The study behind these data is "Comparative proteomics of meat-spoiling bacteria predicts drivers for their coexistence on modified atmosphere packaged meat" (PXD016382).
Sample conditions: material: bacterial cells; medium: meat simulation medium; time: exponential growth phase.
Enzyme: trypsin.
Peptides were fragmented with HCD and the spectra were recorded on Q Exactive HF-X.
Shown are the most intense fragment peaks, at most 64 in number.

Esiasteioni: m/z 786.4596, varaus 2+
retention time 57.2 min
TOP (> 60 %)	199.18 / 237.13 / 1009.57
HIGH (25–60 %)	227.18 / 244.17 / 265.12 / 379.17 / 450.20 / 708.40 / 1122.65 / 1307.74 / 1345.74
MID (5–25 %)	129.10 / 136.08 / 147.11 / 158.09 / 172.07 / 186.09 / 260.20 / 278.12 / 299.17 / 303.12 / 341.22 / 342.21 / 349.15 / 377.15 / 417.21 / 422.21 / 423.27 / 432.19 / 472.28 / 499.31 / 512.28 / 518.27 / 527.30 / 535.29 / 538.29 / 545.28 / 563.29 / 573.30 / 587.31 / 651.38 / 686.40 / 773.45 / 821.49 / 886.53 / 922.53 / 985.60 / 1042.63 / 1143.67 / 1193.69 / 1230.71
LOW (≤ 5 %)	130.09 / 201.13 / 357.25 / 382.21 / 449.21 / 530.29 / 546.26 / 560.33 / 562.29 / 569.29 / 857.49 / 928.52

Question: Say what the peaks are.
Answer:
147.11 y1
244.17 y2
357.25 y3
472.28 y4
773.45 y7
886.53 y8
985.60 y9
1042.63 y10
1143.67 y11
1230.71 y12
1345.74 y13
227.18 b2
342.21 b3
530.29 b5
587.31 b6
129.10 y1-H2O
130.09 y1-NH3
512.28 b5-H2O
569.29 b6-H2O
199.18 a2

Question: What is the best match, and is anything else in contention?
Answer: IIDSTGVLSLTDIPK (0.99)
Probably mixed in: TYNAISTIGLDYLK, 2+, precursor 786.43. Ions: y2 260.20, b2 265.12, b3 379.17, y3 423.27, b4 450.20, y4 538.29, b5 563.29, y5 651.38, y6 708.40, y7 821.49, y8 922.53, y9 1009.57, y10 1122.65, y11 1193.69, y12 1307.74